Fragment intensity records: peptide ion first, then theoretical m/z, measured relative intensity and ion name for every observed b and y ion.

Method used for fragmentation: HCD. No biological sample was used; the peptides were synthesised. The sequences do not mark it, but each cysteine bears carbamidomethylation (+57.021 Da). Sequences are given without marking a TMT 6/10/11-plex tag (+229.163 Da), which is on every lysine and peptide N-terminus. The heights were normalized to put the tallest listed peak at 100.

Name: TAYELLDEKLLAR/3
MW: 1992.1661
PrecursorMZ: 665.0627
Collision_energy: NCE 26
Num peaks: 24
175.119 21 y1
246.156 3 y2
331.218 7 b1
359.240 2 y3
402.255 5 b2
415.295 21 y5(2+)
472.324 2 y4
479.816 100 y6(2+)
537.329 7 y7(2+)
565.318 2 b3
593.871 2 y8(2+)
650.414 53 y9(2+)
694.361 19 b4
714.935 4 y10(2+)
761.432 17 b9(2+)
796.466 6 y11(2+)
807.445 7 b5
817.974 19 b10(2+)
831.985 11 y12(2+)
874.516 14 b11(2+)
910.034 35 b12(2+)
920.529 20 b6
1035.556 34 b7
1164.599 4 b8

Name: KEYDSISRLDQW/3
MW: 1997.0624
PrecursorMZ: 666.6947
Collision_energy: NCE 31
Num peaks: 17
205.097 11 y1
294.218 7 b1(2+)
333.156 7 y2
358.739 23 b2(2+)
440.271 9 b3(2+)
497.784 100 b4(2+)
541.300 18 b5(2+)
597.842 23 b6(2+)
641.358 11 b7(2+)
804.400 14 y6
833.464 27 b10(2+)
897.494 14 b11(2+)
917.484 9 y7
1004.516 61 y8
1119.543 11 y9
1282.606 14 y10
1411.649 9 y11

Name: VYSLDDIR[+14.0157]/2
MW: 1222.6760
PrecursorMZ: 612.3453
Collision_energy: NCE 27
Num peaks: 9
189.135 4 y1
302.219 100 y2
329.239 5 b1
417.246 5 y3
492.302 1 b2
807.445 3 b5
895.452 2 y7
922.472 31 b6
1035.556 1 b7

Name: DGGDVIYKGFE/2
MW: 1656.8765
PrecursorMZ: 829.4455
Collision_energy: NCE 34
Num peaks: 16
345.197 100 b1
402.219 2 b2
459.240 1 b3
574.267 31 b4
653.874 16 b8(2+)
673.335 12 b5
682.385 8 b9(2+)
709.408 14 y4
755.919 7 b10(2+)
786.419 12 b6
872.472 18 y5
949.483 7 b7
985.556 6 y6
1084.624 9 y7
1256.672 1 y9
1313.694 25 y10

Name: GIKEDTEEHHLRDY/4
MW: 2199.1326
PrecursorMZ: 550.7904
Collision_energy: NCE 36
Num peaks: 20
182.081 19 y1
297.108 3 y2
352.180 51 y5(2+)
379.270 7 b3(2+)
420.709 31 y6(2+)
443.792 6 b4(2+)
453.209 11 y3
485.230 9 y7(2+)
499.936 13 b9(3+)
501.305 77 b5(2+)
545.623 10 b10(3+)
551.829 23 b6(2+)
566.293 52 y4
583.318 4 b11(3+)
600.276 9 y9(2+)
616.350 67 b7(2+)
680.872 100 b8(2+)
703.352 63 y5
749.401 27 b9(2+)
840.411 13 y6

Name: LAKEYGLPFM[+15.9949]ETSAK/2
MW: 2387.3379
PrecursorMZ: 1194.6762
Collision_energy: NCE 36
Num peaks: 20
343.254 32 b1
376.276 63 y1
414.291 19 b2
447.313 31 y2
534.345 40 y3
617.384 15 b7(2+)
635.393 42 y4
739.445 4 b9(2+)
764.435 17 y5
771.549 43 b3
877.484 2 b11(2+)
900.592 63 b4
911.471 4 y6
1023.553 4 y14(2+)
1063.655 38 b5
1120.677 74 b6
1155.592 20 y8
1233.761 100 b7
1325.697 4 y10
1477.882 6 b9

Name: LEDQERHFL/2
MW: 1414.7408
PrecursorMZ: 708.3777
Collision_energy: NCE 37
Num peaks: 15
279.170 11 y2
343.254 32 b1
416.229 36 y3
472.297 30 b2
500.767 61 b6(2+)
569.296 25 b7(2+)
572.330 29 y4
587.324 100 b3
642.830 21 b8(2+)
715.382 26 b4
829.432 85 y6
844.425 34 b5
944.458 19 y7
1000.526 14 b6
1073.501 22 y8

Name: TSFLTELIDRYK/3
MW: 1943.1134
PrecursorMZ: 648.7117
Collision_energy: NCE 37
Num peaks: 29
331.218 14 b1
348.224 100 y3(2+)
376.276 32 y1
405.737 2 y4(2+)
418.250 11 b2
462.279 4 y5(2+)
518.821 58 y6(2+)
539.339 36 y2
565.318 25 b3
583.343 4 y7(2+)
633.866 8 y8(2+)
678.402 37 b4
690.408 10 y9(2+)
695.440 12 y3
703.398 13 b10(2+)
763.943 12 y10(2+)
779.450 16 b5
784.930 5 b11(2+)
807.459 32 y11(2+)
810.467 4 y4
908.493 58 b6
923.551 7 y5
1021.577 23 b7
1036.635 4 y6
1134.661 4 b8
1165.678 4 y7
1249.688 27 b9
1266.725 10 y8
1379.810 3 y9